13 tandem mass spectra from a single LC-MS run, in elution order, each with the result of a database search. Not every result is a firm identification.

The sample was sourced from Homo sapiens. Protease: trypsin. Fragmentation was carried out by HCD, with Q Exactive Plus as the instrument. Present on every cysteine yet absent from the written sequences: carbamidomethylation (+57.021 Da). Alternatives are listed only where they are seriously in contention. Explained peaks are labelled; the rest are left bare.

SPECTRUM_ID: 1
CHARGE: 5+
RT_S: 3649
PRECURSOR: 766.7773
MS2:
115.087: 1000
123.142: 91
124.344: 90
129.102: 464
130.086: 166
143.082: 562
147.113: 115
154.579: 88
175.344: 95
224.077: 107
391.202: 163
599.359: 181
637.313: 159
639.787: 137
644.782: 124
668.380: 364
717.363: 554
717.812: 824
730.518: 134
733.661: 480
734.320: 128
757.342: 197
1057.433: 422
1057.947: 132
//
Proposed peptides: no peptide assigned

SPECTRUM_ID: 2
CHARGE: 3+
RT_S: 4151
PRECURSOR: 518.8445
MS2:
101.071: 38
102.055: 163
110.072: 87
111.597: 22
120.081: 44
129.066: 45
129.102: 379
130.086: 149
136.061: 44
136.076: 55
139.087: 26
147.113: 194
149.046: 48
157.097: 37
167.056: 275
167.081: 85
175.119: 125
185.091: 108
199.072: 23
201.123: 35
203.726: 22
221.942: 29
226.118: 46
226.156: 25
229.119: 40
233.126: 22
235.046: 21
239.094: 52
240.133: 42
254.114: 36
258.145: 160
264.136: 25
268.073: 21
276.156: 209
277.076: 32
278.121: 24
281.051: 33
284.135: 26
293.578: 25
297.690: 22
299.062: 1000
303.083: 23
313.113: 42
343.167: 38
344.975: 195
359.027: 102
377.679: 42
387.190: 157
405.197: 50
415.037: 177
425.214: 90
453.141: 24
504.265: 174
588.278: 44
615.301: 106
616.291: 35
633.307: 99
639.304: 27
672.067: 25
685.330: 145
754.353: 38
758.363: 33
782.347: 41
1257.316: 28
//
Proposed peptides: not identified

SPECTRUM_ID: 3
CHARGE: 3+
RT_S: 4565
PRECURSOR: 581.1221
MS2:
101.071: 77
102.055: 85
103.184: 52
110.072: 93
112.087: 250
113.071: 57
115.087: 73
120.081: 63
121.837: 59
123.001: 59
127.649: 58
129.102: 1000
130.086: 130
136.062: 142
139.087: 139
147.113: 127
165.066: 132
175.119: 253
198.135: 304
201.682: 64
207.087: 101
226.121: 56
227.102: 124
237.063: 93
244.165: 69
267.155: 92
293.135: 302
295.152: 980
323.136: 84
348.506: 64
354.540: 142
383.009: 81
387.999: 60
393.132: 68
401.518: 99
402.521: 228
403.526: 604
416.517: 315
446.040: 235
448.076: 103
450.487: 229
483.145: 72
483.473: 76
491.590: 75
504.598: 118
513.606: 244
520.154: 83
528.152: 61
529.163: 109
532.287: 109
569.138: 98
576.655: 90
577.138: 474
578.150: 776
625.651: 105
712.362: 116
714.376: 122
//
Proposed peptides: not identified

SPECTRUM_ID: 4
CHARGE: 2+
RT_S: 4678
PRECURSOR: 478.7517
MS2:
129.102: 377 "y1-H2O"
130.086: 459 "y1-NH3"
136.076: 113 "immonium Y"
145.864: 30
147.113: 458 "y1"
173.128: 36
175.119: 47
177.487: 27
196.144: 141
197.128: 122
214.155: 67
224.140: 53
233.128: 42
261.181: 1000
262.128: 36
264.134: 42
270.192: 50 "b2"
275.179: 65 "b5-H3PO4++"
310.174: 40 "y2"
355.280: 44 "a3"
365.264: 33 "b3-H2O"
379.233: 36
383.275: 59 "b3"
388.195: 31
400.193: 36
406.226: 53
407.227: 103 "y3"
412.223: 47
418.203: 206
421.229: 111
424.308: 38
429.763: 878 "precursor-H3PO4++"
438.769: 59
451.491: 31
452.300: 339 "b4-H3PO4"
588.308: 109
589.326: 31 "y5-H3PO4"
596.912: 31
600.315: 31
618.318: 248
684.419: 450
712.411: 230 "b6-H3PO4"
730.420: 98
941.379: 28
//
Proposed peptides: {"RLIS(ph)PYK": "probable, 85%"}
Calculated mass: 955.4892 Da | Mass error: -0.4 ppm | Matched intensity: 50% | Backbone bonds with an ion: 5 of 6 | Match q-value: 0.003 | Order taken from the database: R1-L2

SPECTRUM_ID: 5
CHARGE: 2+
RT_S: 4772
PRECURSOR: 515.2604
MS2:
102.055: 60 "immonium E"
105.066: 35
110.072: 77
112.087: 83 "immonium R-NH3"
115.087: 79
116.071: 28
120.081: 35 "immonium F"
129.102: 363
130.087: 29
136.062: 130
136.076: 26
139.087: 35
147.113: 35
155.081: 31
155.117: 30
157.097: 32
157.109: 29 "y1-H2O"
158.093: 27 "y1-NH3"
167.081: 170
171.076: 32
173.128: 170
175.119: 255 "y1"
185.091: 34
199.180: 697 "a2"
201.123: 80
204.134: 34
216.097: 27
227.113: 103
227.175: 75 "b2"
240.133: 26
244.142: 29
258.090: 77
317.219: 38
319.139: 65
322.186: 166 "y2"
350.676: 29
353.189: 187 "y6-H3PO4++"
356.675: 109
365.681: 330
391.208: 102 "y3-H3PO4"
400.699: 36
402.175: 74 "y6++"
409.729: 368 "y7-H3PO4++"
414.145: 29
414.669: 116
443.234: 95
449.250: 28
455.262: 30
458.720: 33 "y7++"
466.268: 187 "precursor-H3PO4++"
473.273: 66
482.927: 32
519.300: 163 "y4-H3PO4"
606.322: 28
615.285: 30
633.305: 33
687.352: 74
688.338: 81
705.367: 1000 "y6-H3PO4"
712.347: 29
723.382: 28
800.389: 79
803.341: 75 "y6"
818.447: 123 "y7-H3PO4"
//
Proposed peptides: {"IIGEKS(ph)FR": "probable, 90%"}
Calculated mass: 1028.5056 Da | Mass error: +0.6 ppm | Matched intensity: 55% | Backbone bonds with an ion: 4 of 7 | Order taken from the database: G3-S6

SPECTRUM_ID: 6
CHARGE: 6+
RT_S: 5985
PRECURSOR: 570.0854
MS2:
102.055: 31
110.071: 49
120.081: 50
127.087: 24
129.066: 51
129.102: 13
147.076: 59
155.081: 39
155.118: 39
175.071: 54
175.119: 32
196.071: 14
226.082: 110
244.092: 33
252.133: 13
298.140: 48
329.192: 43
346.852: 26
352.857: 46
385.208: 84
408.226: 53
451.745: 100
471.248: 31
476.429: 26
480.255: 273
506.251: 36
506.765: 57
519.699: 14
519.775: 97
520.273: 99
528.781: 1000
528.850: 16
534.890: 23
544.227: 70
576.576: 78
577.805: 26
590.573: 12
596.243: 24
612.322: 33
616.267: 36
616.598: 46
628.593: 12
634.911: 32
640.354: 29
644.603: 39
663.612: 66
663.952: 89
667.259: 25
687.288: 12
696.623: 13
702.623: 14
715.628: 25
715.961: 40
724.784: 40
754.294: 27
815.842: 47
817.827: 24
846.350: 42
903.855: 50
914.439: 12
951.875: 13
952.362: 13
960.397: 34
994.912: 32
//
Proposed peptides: not identified

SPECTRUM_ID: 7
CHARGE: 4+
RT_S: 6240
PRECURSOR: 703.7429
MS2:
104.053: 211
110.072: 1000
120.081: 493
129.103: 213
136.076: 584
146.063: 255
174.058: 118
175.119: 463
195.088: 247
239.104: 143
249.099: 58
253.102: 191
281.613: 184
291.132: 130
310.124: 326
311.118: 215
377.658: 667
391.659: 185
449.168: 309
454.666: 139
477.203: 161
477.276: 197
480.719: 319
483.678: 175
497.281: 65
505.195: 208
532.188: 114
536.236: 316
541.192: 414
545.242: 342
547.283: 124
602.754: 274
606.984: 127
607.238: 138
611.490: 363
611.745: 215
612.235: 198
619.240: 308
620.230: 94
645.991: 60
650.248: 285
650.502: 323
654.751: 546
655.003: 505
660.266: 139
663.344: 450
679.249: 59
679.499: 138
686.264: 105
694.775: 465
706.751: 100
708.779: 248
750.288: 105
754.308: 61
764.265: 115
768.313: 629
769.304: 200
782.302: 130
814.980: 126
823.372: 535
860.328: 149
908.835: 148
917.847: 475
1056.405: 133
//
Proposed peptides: unidentified

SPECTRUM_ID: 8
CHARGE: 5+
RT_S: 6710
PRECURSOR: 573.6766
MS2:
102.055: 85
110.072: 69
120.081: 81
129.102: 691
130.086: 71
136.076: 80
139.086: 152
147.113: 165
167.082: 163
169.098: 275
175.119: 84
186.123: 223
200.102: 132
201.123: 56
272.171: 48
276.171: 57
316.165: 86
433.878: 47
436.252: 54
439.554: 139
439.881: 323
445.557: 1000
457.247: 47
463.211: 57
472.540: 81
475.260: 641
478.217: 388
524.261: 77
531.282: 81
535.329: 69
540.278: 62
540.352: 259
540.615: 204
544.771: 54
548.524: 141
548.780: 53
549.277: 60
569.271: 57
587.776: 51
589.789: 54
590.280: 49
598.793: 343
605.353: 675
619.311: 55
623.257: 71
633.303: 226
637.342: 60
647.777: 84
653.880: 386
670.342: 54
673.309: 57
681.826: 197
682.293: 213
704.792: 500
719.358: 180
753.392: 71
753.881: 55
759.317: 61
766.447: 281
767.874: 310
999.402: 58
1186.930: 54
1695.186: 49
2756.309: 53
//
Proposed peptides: none found

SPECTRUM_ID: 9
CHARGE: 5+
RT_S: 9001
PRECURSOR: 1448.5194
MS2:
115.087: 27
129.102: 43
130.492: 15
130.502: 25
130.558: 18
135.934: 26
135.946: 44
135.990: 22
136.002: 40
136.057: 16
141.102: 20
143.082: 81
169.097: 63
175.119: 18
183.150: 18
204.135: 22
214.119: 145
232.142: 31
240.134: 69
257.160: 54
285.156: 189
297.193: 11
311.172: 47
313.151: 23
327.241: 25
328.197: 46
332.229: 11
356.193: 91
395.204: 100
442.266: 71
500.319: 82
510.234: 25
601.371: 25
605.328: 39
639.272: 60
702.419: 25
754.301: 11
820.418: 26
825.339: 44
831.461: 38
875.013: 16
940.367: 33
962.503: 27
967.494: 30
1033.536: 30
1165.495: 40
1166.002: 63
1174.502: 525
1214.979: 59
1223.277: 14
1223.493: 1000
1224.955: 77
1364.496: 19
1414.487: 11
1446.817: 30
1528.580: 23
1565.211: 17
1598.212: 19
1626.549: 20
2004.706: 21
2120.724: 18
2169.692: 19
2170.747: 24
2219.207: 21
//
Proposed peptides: no reliable match

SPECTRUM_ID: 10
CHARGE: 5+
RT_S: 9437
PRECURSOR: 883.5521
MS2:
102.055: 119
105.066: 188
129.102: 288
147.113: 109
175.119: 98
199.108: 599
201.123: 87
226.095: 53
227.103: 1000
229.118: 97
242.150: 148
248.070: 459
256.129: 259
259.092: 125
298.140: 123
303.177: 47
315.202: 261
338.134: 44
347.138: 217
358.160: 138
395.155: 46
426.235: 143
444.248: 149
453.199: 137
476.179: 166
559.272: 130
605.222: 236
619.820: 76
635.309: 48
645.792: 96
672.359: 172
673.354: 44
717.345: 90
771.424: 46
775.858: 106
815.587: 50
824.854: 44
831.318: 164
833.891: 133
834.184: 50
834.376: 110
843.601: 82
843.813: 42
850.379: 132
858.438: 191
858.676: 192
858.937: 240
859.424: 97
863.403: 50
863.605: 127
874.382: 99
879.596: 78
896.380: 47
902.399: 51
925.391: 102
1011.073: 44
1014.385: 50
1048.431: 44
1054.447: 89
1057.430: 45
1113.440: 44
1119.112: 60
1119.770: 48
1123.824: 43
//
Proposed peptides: unassigned

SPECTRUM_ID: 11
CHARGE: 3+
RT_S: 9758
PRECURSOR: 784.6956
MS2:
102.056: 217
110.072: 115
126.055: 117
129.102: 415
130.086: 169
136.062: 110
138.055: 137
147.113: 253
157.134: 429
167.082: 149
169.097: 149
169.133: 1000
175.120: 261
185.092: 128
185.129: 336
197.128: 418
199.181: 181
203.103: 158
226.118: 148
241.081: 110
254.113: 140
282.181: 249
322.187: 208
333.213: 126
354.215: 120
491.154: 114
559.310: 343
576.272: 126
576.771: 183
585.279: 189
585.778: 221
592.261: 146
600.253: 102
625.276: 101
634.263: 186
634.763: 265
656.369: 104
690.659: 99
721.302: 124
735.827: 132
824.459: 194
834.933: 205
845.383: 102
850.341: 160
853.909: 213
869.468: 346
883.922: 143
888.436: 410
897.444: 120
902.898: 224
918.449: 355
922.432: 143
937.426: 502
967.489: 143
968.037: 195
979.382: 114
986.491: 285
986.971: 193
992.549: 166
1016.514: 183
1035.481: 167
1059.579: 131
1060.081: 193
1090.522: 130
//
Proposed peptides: unassigned

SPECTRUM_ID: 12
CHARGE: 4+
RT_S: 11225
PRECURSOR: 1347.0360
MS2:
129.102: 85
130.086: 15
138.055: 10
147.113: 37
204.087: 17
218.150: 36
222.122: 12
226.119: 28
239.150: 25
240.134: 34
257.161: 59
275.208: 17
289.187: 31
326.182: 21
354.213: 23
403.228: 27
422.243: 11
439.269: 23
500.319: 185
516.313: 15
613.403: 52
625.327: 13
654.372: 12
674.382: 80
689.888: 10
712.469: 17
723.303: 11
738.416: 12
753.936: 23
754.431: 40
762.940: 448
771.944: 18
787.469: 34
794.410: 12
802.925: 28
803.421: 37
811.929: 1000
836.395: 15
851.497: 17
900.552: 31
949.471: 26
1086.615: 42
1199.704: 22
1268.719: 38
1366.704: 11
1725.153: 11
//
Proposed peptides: none found

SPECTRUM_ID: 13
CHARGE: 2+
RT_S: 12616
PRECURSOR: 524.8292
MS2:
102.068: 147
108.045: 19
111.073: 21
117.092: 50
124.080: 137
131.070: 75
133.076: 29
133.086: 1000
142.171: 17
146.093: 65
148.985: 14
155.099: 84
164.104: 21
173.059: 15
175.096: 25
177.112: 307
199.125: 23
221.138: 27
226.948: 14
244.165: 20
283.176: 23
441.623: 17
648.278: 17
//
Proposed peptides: unidentified